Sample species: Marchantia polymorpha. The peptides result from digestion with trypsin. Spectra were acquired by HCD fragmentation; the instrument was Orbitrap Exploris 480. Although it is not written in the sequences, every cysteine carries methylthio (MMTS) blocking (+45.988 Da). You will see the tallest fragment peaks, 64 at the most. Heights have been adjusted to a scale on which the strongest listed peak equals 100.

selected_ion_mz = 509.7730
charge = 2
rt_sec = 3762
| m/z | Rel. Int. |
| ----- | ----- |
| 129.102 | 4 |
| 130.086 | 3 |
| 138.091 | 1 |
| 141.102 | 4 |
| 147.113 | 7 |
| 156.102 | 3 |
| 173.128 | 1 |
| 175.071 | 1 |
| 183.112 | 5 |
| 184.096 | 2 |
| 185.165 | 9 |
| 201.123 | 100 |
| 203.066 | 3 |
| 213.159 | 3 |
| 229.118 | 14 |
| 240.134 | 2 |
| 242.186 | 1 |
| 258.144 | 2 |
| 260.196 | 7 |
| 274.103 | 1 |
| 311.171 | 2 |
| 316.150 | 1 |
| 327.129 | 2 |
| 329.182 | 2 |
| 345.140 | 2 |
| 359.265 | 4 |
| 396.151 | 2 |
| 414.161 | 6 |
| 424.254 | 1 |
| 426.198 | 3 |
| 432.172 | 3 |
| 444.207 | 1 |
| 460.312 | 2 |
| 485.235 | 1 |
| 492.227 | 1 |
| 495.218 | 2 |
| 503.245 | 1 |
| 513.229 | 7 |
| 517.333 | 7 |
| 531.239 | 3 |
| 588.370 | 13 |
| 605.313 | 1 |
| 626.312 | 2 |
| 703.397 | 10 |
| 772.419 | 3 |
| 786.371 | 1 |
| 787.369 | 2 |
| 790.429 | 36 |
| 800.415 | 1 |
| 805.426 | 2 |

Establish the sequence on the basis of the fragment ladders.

The 2+ precursor at m/z 509.7730 corresponds to a neutral mass of 1017.531 Da.

We read the y series from the C-terminus, starting from water plus a proton (19.018):
y1 147.113: +128.095 = K
y2 260.196: +113.083 = L/I
y3 359.265: +99.069 = V
y4 460.312: +101.047 = T
y5 517.333: +57.021 = G
y6 588.370: +71.037 = A
y7 703.397: +115.027 = D
y8 790.429: +87.032 = S
What remains between the final y ion and the whole peptide (MH+)? 228.11 = perhaps D + L/I, or E + V, or M + P (order unknown)

b ladder from the N-terminus, baseline proton = 1.007:
b2 229.118: +228.111 = perhaps D + L/I, or E + V, or M + P (order unknown)
b3 316.150: +87.032 = S

Putting the steps together: [228.111]SDAGTVLK. This is not a full sequence. Read L as L or I.

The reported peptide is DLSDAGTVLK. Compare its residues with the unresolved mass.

228.111: DL, 228.111 by calculation
Calculated mass 1017.534 Da; observed 1017.531 Da.

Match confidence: 99%
Peak labels:
y1-H2O 129.102
y1-NH3 130.086
y1 147.113
internal SD-CO 175.071
internal VL-CO 185.165
a2 201.123
internal SD 203.066
internal VL 213.159
b2 229.118
internal GTV-H2O 240.134
y2-H2O 242.186
internal GTV 258.144
y2 260.196
internal SDA 274.103
b3 316.150
internal AGTV 329.182
internal DAGT 345.140
y3 359.265
y4 460.312
y5 517.333
y6 588.370
y7 703.397
y8-H2O 772.419
y8 790.429